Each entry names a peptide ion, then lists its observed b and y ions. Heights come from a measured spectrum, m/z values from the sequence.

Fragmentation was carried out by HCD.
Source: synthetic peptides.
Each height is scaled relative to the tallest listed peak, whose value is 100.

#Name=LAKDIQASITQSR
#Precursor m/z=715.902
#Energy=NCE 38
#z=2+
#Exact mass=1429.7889
Product m/z,relative abundance,Ion
890.47,100,y8
762.41,82,y7
1118.58,79,y10
1003.55,59,y9
691.37,50,y6
428.25,48,b4
491.26,20,y4
175.12,17,y1
604.34,16,y5
623.84,15,y11^2
1246.68,10,y11
541.33,10,b5
185.13,7,b2
262.15,7,y2
390.21,6,y3
313.22,5,b3
659.36,2,y12^2
1317.71,2,y12
827.46,1,b8
$$$$

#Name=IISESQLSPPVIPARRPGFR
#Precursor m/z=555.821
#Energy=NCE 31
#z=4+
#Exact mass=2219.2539
Product m/z,relative abundance,Ion
681.91,100,y12^2
725.43,94,y13^2
665.37,66,y18^3
454.94,51,y12^3
781.97,45,y14^2
633.38,32,y11^2
227.18,28,b2
483.95,24,y13^3
593.34,23,y16^3
889.51,18,y16^2
703.06,10,y19^3
521.65,9,y14^3
846.00,9,y15^2
636.36,7,y17^3
422.59,6,y11^3
478.78,5,y8^2
314.21,5,b3
658.34,4,b6
175.12,4,y1
476.26,4,y4
564.33,3,y15^3
997.55,2,y18^2
535.32,2,y9^2
584.86,2,y10^2
582.34,2,b16^3
858.46,1,b8
443.25,1,b4
$$$$

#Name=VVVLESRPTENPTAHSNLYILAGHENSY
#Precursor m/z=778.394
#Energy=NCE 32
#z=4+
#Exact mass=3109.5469
Product m/z,relative abundance,Ion
199.14,100,b2
973.01,37,b18^2
1054.54,32,b19^2
890.40,28,y8
971.48,28,y26^3
777.32,25,y7
298.21,24,b3
706.28,22,y6
182.08,18,y1
1003.48,18,y9
916.47,12,b17^2
938.45,10,y25^3
1111.08,10,b20^2
1004.50,10,y27^3
1166.55,8,y10
649.26,8,y5
900.76,8,y24^3
895.43,8,y16^2
809.39,7,y14^2
269.11,7,y2
703.36,7,b19^3
1493.80,6,b14
1480.71,6,y13
1279.63,5,y11
815.93,5,b15^2
948.15,5,b26^3
943.96,4,y17^2
857.75,4,y23^3
783.47,3,b7
1393.67,3,y12
1000.98,3,y18^2
859.45,3,b16^2
1065.50,3,y19^2
411.30,3,b4
383.16,2,y3
445.70,2,y8^2
$$$$

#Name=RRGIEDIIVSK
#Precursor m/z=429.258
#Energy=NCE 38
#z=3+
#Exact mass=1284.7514
Product m/z,relative abundance,Ion
364.20,100,b6^2
420.74,19,b7^2
477.28,9,b8^2
234.14,6,y2
147.11,6,y1
727.38,3,b6
840.47,3,b7
306.68,3,b5^2
333.21,1,y3
526.81,1,b9^2
953.55,1,b8
612.36,1,b5
570.33,1,b10^2
313.21,1,b2
446.30,1,y4
157.11,1,b2^2
185.62,1,b3^2
483.32,1,b4
242.16,1,b4^2
370.23,1,b3
$$$$

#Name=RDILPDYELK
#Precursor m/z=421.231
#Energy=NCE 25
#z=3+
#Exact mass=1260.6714
Product m/z,relative abundance,Ion
385.22,100,b3
764.38,59,y6
382.69,49,y6^2
498.30,47,b4
272.14,17,b2
667.33,16,y5
552.30,13,y4
260.20,10,y2
147.11,7,y1
710.38,3,b6
389.24,2,y3
276.66,1,y4^2
249.66,1,b4^2
$$$$